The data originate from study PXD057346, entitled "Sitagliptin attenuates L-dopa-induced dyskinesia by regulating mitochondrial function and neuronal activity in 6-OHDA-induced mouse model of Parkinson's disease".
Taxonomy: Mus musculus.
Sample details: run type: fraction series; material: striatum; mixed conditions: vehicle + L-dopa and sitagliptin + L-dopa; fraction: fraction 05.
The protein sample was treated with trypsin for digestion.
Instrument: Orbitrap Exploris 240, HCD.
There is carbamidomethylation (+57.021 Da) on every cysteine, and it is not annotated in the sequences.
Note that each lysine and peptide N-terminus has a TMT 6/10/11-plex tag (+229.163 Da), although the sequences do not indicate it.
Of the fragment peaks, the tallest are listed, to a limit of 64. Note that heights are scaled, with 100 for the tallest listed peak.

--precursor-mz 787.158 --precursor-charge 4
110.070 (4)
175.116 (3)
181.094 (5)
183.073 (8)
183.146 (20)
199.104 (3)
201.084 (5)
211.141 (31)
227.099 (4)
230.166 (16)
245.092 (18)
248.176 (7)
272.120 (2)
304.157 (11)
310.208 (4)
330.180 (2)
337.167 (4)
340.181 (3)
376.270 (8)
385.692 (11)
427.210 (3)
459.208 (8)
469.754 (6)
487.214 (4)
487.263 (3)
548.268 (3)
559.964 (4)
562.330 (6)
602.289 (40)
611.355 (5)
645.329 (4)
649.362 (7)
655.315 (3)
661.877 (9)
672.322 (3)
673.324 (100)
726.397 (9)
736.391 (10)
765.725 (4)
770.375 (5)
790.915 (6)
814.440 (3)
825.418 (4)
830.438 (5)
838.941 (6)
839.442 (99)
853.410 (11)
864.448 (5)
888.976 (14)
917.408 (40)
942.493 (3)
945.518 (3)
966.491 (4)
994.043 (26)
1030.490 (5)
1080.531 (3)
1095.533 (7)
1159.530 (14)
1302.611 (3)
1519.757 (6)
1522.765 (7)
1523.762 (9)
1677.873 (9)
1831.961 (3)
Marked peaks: 376.270 (y1); 562.330 (y3); 649.362 (y4); 736.391 (y5); 864.448 (y6); 611.355 (y7^2); 661.877 (y8^2); 726.397 (y9^2); 790.915 (y10^2); 1677.873 (y11); 839.442 (y11^2); 559.964 (y11^3); 888.976 (y12^2); 945.518 (y13^2); 994.043 (y14^2); 487.263 (b2); 602.289 (b3); 673.324 (b4); 770.375 (b5); 917.408 (b6); 1030.490 (b7); 1159.530 (b8); 830.438 (y11-18^2); 655.315 (b4-18); 853.410 (b6-64); 966.491 (b7-64); 1095.533 (b8-64); 645.329 (a4); 183.146 (int PL-28); 199.104 (int EP-28); 211.141 (int PL); 227.099 (int EP); 245.092 (int PM(+15.99)); 310.208 (int PLV); 340.181 (int IEP); 487.214 (int PM(+15.99)IE); 814.440 (int PEETK); 942.493 (int PEETKQ); 230.166 (cleaved tag)
Top candidate: QEDAPM(+15.99)IEPLVPEETKQSSGEK 99%
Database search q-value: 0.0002
Protein: Band 4.1-like protein 3 (Epb41l3, Q9WV92)
Position in protein: 609-630
Observed mass: 3144.603 Da